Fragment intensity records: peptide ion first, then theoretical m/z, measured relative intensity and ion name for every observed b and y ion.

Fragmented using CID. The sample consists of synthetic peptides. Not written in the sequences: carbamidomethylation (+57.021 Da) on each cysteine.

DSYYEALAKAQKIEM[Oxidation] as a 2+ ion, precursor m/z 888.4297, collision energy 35
295.096 8 y2
366.130 9 b3
408.180 10 y3
432.236 3 y7++
521.248 2 b9++
524.297 2 y9++
529.193 7 b4
536.275 28 y4
559.816 7 y10++
624.337 11 y11++
658.235 12 b5
664.333 20 y5
705.869 25 y12++
729.273 35 b6
735.371 80 y6
741.385 29 b13++
787.400 19 y13++
805.907 87 b14++
830.916 57 y14++
842.357 34 b7
863.466 84 y7
913.394 36 b8
934.503 100 y8
1041.489 4 b9
1047.587 48 y9
1112.526 32 b10
1118.624 45 y10
1240.584 38 b11
1247.666 20 y11
1368.679 29 b12
1410.730 6 y12
1481.763 40 b13
1573.793 1 y13
1610.806 5 b14

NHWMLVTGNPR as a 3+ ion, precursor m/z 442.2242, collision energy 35
175.119 6 y1
193.611 1 y3++
219.598 1 b3++
222.122 1 y4++
252.109 2 b2
272.646 67 y5++
285.118 1 b4++
322.180 24 y6++
341.660 13 b5++
378.722 6 y7++
386.215 10 y3
391.194 100 b6++
443.236 1 y4
470.229 7 b8++
527.250 10 b9++
537.282 3 y9++
544.284 83 y5
569.229 10 b4
575.777 1 b10++
605.811 4 y10++
643.352 10 y6
682.313 38 b5
756.436 1 y7
781.381 20 b6
882.429 1 b7
939.451 1 b8

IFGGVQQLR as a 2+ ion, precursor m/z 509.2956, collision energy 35
175.119 3 y1
261.160 21 b2
272.664 1 y4++
288.203 4 y2
318.181 4 b3
322.198 1 y5++
350.709 1 y6++
375.203 2 b4
379.219 5 y7++
416.262 7 y3
452.754 22 y8++
474.271 11 b5
544.320 26 y4
602.330 3 b6
643.389 4 y5
700.410 8 y6
730.388 2 b7
757.432 100 y7
843.472 4 b8
904.500 5 y8

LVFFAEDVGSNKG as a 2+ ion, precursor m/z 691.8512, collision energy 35
204.134 1 y2
213.160 12 b2
281.153 1 y6++
318.177 8 y3
360.228 23 b3
403.188 1 y8++
405.209 22 y4
438.707 1 y9++
462.231 58 y5
507.297 15 b4
512.241 1 y10++
561.299 24 y6
578.334 33 b5
585.775 100 y11++
635.309 6 y12++
654.335 49 b12++
676.326 21 y7
707.376 30 b6
805.369 54 y8
822.403 33 b7
876.406 68 y9
921.472 76 b8
978.493 29 b9
1023.474 53 y10
1065.525 12 b10
1170.543 89 y11
1179.568 13 b11
1269.611 1 y12